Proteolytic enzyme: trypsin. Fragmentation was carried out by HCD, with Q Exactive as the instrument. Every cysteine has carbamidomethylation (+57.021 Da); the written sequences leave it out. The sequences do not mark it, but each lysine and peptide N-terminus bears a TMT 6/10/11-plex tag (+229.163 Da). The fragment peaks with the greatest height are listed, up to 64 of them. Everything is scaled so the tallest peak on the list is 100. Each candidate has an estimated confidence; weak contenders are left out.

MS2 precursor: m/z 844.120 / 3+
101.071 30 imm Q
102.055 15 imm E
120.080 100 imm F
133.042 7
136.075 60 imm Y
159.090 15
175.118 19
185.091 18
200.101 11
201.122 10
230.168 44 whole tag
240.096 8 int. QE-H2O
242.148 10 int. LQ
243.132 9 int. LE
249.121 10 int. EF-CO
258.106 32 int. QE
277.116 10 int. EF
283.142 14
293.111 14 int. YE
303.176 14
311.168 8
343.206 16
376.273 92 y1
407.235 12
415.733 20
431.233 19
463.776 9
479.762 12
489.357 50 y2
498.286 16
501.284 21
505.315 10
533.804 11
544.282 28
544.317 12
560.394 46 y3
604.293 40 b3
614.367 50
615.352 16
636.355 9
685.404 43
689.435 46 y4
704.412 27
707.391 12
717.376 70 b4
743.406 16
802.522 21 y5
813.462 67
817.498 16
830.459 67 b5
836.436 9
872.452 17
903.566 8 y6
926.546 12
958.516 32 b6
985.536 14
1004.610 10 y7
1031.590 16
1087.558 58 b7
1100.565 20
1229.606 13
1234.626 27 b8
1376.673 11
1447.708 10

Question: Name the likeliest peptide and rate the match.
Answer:
#1 QMDLLQEFYETTLEALK - near certain, 99%

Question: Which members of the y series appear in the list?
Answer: y1, y2, y3, y4, y5, y6 and y7.